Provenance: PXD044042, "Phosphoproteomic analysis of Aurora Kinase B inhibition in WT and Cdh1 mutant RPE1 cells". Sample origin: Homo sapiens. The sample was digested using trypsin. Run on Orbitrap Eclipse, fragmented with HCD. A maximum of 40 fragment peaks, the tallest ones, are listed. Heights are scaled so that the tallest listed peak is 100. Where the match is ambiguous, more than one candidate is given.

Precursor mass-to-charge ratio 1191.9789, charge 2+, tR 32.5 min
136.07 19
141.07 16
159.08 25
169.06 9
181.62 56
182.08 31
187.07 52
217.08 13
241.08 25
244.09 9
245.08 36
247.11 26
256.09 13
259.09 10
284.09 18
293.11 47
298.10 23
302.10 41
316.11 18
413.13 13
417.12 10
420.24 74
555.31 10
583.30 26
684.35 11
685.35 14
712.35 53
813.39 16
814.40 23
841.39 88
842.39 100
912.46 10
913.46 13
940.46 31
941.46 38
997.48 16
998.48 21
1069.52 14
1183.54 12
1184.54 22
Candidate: [+304.2071]-DYEEVGADSADGEDEGEEY
ID confidence: good, 90%
Formula: C92[13C]7H140N20[15N]2O46
Error: -1.5 ppm
Share of listed intensity explained: 51%
Bonds covered: 8 of 18
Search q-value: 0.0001
From protein: Tubulin alpha-1C chain (TUBA1C, Q9BQE3)
Protein positions: 431-449
Taxon: Homo sapiens
Residues whose order the peaks leave open: A7-D8, S9-E18
Annotated peaks:
136.07 19 imm. Y
141.07 16 none
159.08 25 none
169.06 9 none
181.62 56 none
182.08 31 y1
187.07 52 none
217.08 13 none
241.08 25 none
244.09 9 internal GAD
245.08 36 none
247.11 26 none
256.09 13 none
259.09 10 none
284.09 18 internal DGE-18
293.11 47 y2-18
298.10 23 internal EGE-18
302.10 41 internal DGE
316.11 18 internal EGE
413.13 13 none
417.12 10 internal DGED
420.24 74 b1
555.31 10 a2
583.30 26 b2
684.35 11 a3
685.35 14 none
712.35 53 b3
813.39 16 a4
814.40 23 none
841.39 88 b4
842.39 100 none
912.46 10 a5
913.46 13 none
940.46 31 b5
941.46 38 none
997.48 16 b6
998.48 21 none
1069.52 14 none
1183.54 12 b8
1184.54 22 none